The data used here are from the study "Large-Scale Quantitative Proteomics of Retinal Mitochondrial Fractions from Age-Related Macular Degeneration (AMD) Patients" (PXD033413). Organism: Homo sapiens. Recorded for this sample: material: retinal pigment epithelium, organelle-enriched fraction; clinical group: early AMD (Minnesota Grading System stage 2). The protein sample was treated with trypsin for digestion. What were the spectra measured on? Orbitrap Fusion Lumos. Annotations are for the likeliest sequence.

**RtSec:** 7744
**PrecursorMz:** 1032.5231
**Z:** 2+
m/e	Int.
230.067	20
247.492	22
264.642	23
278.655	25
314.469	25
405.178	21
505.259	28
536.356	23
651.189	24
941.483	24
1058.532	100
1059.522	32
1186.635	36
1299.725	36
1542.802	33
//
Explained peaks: 1058.532 y8; 1186.635 y9 +K; 1299.725 y10 +L; 1542.802 y12 +QD; 405.178 b4-H2O
Proposed peptide: SSFTVQDLKPFTEYVFR (90%)
Molecular formula: C97H142N22O28
Theoretical neutral mass: 2063.0364 Da
Mass error: -2.3 ppm
Share of listed intensity explained: 48%
Backbone bonds with an ion: 4 of 16
Source protein: Interleukin-6 receptor subunit beta (IL6ST, P40189)
Position in protein: 282-298
Neutral mass: 2063.032 Da